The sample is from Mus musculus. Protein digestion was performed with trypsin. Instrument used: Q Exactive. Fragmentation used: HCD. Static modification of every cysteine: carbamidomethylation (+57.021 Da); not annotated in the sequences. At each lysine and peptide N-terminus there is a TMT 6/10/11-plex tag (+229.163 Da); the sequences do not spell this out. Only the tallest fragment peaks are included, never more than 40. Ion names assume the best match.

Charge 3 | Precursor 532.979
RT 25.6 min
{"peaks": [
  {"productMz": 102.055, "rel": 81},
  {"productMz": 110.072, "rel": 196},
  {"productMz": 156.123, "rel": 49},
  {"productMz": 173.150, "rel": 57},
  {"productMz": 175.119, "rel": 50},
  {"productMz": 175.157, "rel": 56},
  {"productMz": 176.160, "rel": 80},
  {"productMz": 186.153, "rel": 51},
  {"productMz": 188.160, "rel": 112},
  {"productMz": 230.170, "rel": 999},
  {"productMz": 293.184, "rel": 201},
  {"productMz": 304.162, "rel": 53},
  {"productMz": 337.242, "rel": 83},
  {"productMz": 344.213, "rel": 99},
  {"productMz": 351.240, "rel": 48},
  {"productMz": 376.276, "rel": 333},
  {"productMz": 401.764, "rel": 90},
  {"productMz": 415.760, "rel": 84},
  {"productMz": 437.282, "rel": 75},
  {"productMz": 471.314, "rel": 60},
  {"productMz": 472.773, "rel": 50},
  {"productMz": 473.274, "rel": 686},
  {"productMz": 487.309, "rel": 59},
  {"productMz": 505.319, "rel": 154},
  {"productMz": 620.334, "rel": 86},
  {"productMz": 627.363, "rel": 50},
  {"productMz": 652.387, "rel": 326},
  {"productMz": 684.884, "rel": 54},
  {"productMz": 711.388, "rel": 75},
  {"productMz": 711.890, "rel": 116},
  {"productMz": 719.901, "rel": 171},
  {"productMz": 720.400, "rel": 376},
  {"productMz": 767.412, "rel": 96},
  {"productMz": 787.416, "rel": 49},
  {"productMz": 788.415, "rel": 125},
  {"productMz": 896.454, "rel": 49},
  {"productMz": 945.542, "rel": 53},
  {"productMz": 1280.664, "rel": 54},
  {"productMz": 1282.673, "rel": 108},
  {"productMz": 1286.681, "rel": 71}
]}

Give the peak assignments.
y1 +K at 376.276; y2 +E at 505.319; y3 +F at 652.387; y4 +D at 767.412; y5 +E at 896.454; y6²⁺ +K at 627.363; b1 +N at 344.213; b2²⁺ +K at 351.240; b3²⁺ +E at 415.760; b4 +D at 945.542; b4²⁺ at 473.274; y2-H2O at 487.309; imm(E) at 102.055; tag ion at 230.170

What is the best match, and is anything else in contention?
NKEDFEK
ID confidence: high, 99%

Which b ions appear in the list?
b1, b2, b3 and b4.